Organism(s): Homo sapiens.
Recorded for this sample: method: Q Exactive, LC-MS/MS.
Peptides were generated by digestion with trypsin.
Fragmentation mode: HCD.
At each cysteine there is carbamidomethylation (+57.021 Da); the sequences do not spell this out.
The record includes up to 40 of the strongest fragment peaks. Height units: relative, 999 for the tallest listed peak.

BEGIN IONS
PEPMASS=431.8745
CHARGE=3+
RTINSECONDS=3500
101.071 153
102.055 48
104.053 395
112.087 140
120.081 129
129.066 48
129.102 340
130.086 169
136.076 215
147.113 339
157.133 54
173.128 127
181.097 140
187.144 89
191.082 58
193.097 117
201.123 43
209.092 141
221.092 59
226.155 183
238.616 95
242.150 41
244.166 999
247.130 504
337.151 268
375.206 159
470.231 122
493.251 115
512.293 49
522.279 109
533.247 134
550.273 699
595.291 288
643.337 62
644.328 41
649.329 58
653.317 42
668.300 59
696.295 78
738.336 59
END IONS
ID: EPQRGMGYMPK
ID confidence: probable
Mods: none
Theoretical neutral mass: 1292.6006 Da
Error: +0.9 ppm
Intensity explained: 79%
Bond coverage: 5 of 10
Residues the ladder does not order: E1-Q3, R4-M6, G7-Y8
Explained peaks: y2 at 244.166 | b5-H2O at 550.273 | b4-H2O 2+ at 247.130 | immonium M at 104.053 | y1-H2O at 129.102 | y1 at 147.113 | y5 at 595.291 | b3-H2O at 337.151 | immonium Y at 136.076 | y2-H2O at 226.155 | y1-NH3 at 130.086 | y3 at 375.206 | immonium Q at 101.071 | b2-H2O at 209.092 | immonium R-NH3 at 112.087 | y8 2+ at 470.231 | int GY-CO at 193.097 | b4-H2O at 493.251 | b7-H2O at 738.336 | int GY at 221.092 | a1 at 102.055